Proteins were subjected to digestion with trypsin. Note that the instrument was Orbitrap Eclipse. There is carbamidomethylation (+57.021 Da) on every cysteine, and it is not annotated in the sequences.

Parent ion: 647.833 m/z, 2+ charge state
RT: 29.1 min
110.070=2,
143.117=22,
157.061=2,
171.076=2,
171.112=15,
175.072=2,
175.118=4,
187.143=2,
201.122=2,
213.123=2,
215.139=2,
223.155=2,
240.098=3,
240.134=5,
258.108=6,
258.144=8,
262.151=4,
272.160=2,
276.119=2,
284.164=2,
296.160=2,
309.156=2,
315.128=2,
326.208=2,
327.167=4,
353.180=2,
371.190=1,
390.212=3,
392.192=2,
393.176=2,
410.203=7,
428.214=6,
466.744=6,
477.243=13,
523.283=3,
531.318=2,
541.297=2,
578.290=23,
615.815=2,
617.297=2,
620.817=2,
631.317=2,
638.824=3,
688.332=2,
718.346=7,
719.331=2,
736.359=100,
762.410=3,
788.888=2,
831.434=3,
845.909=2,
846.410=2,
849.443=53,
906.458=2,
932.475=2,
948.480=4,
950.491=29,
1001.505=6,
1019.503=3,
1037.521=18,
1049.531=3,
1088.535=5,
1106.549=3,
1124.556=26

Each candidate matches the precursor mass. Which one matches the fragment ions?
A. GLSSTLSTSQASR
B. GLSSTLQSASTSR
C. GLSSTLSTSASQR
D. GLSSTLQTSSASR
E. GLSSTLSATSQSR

The peptide is GLSSTLSATSQSR (E).

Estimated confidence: 99%
Ions assigned:
736.359,y7
849.443,y8
950.491,y9
1124.556,y11
578.290,y5
143.117,a2
1037.521,y10
171.112,b2
477.243,y4
258.144,b3
718.346,y7-H2O
428.214,b5-H2O
466.744,y9-H2O++
258.108,int SST-H2O
240.134,b3-H2O
262.151,y2
175.118,y1
327.167,b4-H2O
831.434,y8-H2O
1106.549,y11-H2O
390.212,y3
638.824,precursor-H2O++
1019.503,y10-H2O
187.143,int TL-CO
201.122,int LS
932.475,y9-H2O
157.061,int SS-H2O
719.331,y7-NH3
276.119,int SST
215.139,int TL
272.160,int LSA
175.072,int SS
631.317,y6-H2O
541.297,b6-H2O